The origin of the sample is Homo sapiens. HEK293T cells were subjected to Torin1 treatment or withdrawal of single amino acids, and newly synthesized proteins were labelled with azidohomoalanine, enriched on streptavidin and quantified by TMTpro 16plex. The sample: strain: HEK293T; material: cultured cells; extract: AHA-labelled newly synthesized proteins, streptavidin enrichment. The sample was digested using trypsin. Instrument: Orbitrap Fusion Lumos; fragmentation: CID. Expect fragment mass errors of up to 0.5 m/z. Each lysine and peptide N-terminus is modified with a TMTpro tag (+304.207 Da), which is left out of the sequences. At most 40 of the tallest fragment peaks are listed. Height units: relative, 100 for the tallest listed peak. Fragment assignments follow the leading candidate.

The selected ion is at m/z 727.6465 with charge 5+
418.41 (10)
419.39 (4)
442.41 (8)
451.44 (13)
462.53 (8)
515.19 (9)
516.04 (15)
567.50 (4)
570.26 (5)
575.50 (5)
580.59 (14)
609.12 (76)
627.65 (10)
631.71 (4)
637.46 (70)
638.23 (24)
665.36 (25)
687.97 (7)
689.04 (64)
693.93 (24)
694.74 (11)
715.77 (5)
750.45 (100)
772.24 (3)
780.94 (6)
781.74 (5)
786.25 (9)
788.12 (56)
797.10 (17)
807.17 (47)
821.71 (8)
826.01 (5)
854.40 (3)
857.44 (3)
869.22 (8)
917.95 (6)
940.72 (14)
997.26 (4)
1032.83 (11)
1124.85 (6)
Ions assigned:
y1 +K	451.44
y2++ +K	442.41
y3++ +F	516.04
y4++ +E	580.59
y5++ +G	609.12
y6++ +G	637.46
y7++ +I	693.93
y10++ +ALA	821.71
b3++ +SVK	462.53
b6++ +PQI	631.71
b7++ +L	687.97
b9++ +SV	780.94
b12++ +FGD	940.72
b13++ +I	997.26
b14++ +A	1032.83
b16++ +LA	1124.85
y11-H2O++	869.22
Leading candidate: SVKPQILSVFGDIALAIGGEFKK, 0.99
Mods: only the fixed ones; Calculated mass: 3633.2016 Da; Error: -1.5 ppm; Share of listed intensity explained: 41%; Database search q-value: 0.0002; Organism: Homo sapiens; Order not shown by the fragments: S1-K3, P4-I6, S8-V9, F10-D12, L15-A16